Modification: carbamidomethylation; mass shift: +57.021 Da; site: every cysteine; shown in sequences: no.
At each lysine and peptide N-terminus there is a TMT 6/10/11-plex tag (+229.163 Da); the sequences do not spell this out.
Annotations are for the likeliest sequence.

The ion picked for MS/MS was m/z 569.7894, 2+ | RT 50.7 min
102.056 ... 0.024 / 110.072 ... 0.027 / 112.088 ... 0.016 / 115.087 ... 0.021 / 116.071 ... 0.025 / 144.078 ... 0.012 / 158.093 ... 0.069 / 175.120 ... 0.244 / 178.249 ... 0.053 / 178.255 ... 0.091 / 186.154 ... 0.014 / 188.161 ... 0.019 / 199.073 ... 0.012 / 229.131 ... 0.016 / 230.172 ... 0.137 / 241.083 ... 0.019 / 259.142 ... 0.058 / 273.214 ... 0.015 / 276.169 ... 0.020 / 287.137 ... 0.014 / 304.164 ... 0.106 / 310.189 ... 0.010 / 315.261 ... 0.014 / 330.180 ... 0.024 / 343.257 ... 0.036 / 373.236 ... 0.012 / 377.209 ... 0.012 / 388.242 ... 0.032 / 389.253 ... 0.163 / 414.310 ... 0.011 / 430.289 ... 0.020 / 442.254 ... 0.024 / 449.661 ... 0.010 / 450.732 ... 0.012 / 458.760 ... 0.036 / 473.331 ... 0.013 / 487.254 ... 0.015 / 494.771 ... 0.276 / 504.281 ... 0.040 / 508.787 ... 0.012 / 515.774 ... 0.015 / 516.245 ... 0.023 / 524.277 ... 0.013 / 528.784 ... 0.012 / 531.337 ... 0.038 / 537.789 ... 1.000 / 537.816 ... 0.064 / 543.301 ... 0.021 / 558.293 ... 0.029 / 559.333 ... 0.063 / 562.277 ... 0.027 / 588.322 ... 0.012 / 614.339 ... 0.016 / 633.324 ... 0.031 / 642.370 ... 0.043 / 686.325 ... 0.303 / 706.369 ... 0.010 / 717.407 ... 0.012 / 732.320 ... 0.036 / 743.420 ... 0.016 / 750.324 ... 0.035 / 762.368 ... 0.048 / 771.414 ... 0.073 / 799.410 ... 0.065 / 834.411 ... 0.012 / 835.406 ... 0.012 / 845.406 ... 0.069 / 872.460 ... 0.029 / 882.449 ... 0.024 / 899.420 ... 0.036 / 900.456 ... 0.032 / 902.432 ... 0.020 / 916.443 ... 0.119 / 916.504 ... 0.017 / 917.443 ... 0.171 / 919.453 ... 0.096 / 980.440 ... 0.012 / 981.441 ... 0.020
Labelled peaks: 102.056 -> E immonium, 112.088 -> R-NH3 immonium, 158.093 -> y1-NH3, 175.120 -> y1, 230.172 -> intact tag, 259.142 -> y2-NH3, 276.169 -> y2, 377.209 -> b1, 389.253 -> y3, 442.254 -> b2-CH4SO, 487.254 -> y4-NH3, 504.281 -> y4, 537.789 -> precursor-CH4SO++, 633.324 -> y5, 686.325 -> b4-CH4SO, 750.324 -> b4, 762.368 -> y6, 799.410 -> b5-CH4SO, 900.456 -> b6-CH4SO
Call: M[Oxidation]EEDLTR
Probability correct: 0.99
Modifications: oxidation on M1; Molecular formula: C43[13C]4H80N11[15N]O18S; Calculated mass: 1137.5539 Da; Mass error: +9.1 ppm; Intensity explained: 52%; Bonds covered: 6 of 6; From protein: Uncharacterized protein (Dhaf_3732, B8FRI8); Position in protein: 190-196; Taxon: Desulfitobacterium hafniense; Neutral mass: 1137.564 Da

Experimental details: The sample was taken from Desulfitobacterium hafniense DCB-2. Conditions of this sample: strain: DCB-2; material: cells; extract: OFF-Gel peptide fraction; fraction: 01. The proteins had been digested by trypsin. Which instrument and fragmentation? Orbitrap Fusion Lumos and HCD.